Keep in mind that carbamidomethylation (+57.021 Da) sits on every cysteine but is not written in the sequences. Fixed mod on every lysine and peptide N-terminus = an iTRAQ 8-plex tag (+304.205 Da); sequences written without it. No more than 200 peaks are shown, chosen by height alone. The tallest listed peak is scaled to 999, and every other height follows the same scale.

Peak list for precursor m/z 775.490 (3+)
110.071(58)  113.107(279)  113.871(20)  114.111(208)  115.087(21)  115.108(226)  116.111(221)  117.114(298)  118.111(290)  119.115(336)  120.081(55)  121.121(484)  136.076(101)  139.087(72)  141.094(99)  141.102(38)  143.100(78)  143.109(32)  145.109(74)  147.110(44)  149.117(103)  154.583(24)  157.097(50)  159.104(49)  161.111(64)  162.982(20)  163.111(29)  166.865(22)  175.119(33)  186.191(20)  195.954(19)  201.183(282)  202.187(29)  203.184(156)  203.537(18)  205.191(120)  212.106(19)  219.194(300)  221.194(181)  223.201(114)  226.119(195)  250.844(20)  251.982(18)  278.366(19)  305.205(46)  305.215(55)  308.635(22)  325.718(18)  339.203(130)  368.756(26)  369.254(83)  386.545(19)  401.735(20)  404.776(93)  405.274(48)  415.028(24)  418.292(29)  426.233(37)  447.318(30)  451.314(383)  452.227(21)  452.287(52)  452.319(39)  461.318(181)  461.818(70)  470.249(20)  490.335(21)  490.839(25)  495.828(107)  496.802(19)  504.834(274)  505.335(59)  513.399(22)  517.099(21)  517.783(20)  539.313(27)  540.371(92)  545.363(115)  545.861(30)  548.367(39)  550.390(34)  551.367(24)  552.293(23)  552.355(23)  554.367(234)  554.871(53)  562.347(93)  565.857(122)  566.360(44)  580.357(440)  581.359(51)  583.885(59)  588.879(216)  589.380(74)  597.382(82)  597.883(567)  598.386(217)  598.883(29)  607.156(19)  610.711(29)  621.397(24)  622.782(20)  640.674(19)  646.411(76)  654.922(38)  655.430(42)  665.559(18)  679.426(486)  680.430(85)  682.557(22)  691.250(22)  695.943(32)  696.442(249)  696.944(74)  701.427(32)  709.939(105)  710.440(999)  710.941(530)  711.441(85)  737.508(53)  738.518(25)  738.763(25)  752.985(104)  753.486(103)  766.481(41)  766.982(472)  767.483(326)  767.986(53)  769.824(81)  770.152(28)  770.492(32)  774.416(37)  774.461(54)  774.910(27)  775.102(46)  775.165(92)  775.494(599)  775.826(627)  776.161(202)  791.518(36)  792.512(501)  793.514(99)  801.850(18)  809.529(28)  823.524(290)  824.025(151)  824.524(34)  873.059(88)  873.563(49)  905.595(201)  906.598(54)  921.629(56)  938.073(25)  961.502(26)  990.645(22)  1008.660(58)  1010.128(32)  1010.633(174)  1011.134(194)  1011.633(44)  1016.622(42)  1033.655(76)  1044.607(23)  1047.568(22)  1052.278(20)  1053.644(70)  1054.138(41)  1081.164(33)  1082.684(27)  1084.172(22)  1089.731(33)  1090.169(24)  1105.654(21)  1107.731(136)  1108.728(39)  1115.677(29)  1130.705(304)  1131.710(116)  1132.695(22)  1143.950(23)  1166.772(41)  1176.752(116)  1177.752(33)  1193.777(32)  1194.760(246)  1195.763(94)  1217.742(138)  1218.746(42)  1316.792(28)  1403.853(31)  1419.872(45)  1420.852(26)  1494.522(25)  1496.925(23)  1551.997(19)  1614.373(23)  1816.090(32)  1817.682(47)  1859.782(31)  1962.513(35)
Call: KALSVSPQILVEK (0.99)
Modified residues: only the fixed ones
Calculated mass: 2323.4607 Da
Share of listed intensity explained: 72%
Bond coverage: 12 of 12
Precursor neutral mass: 2323.448 Da
Peak annotations: {"113.107": "tag reporter", "114.111": "tag reporter", "115.108": "tag reporter", "116.111": "tag reporter", "117.114": "tag reporter", "118.111": "tag reporter", "119.115": "tag reporter", "121.121": "tag reporter", "226.119": "int. PQ", "305.215": "tag ion", "339.203": "int. PQI", "369.254": "b1++", "404.776": "b2++", "405.274": "b2++ isotope", "426.233": "int. SPQI", "451.314": "y1", "452.287": "int. PQIL", "452.319": "y1 isotope", "461.318": "b3++", "461.818": "b3++ isotope", "495.828": "b4-H2O++", "504.834": "b4++", "505.335": "b4++ isotope", "545.363": "b5-H2O++", "545.861": "b5-H2O++ isotope", "554.367": "b5++", "554.871": "b5++ isotope", "562.347": "y2-H2O", "565.857": "y7++", "566.360": "y7++ isotope", "580.357": "y2", "581.359": "y2 isotope", "588.879": "b6-H2O++", "589.380": "b6-H2O++ isotope", "597.883": "b6++", "598.386": "b6++ isotope", "598.883": "b6++ 2nd isotope", "646.411": "b7++", "679.426": "y3", "680.430": "y3 isotope", "701.427": "b8-H2O++", "710.440": "b8++", "710.941": "b8++ isotope", "711.441": "b8++ 2nd isotope", "737.508": "b1", "738.518": "b1 isotope", "766.982": "b9++", "767.483": "b9++ isotope", "767.986": "b9++ 2nd isotope", "769.824": "parent-NH3+++", "770.152": "parent-NH3+++ isotope", "770.492": "parent-NH3+++ 2nd isotope", "775.494": "parent+++", "775.826": "parent+++ isotope", "776.161": "parent+++ 2nd isotope", "791.518": "b2-NH3", "792.512": "y4", "793.514": "y4 isotope", "823.524": "b10++", "824.025": "b10++ isotope", "824.524": "b10++ 2nd isotope", "873.059": "b11++", "873.563": "b11++ isotope", "905.595": "y5", "906.598": "y5 isotope", "921.629": "b3", "990.645": "b4-H2O", "1008.660": "b4", "1016.622": "y6-NH3", "1033.655": "y6", "1089.731": "b5-H2O", "1107.731": "b5", "1108.728": "b5 isotope", "1130.705": "y7", "1131.710": "y7 isotope", "1132.695": "y7 2nd isotope", "1166.772": "a6", "1176.752": "b6-H2O", "1177.752": "b6-H2O isotope", "1194.760": "b6", "1195.763": "b6 isotope", "1217.742": "y8", "1218.746": "y8 isotope", "1316.792": "y9", "1403.853": "y10", "1419.872": "b8", "1420.852": "b8 isotope"}

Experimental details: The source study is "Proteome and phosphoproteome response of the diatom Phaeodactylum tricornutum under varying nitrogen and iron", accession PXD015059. Sample organism: Phaeodactylum tricornutum. Sample details: material: cells; fraction: fraction 1. Run on LTQ Orbitrap Velos.